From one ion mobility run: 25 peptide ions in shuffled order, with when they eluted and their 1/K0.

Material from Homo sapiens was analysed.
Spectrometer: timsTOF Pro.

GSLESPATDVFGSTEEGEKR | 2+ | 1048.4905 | 49.8 min | 1.240
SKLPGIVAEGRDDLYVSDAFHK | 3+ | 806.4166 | 57.7 min | 1.042
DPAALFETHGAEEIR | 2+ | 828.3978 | 55.8 min | 1.077
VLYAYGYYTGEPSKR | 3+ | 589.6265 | 44.5 min | 0.911
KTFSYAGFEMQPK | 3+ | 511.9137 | 48.2 min | 0.827
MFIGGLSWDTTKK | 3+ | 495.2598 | 61.9 min | 0.825
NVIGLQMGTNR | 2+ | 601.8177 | 46.2 min | 0.942
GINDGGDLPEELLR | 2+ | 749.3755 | 70.2 min | 1.020
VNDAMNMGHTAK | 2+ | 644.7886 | 19.1 min | 0.992
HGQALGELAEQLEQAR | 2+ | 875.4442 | 59.8 min | 1.112
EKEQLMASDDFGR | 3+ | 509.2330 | 37.6 min | 0.830
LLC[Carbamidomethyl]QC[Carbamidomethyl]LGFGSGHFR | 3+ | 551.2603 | 54.0 min | 0.855
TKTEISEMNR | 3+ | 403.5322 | 18.5 min | 0.758
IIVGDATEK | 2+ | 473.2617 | 27.6 min | 0.814
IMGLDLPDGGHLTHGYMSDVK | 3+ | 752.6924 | 67.0 min | 0.935
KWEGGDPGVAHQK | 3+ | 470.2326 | 16.8 min | 0.812
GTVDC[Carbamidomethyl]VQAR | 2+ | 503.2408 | 19.1 min | 0.830
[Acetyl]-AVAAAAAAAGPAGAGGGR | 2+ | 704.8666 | 51.8 min | 1.039
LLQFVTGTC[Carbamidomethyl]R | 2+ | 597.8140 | 52.4 min | 0.909
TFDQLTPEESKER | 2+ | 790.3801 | 33.6 min | 1.049
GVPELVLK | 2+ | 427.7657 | 51.6 min | 0.800
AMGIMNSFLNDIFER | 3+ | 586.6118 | 67.8 min | 0.821
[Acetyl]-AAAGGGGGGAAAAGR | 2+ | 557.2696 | 21.1 min | 0.944
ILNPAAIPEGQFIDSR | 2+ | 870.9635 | 72.1 min | 1.117
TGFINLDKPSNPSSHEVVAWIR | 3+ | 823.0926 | 66.4 min | 0.970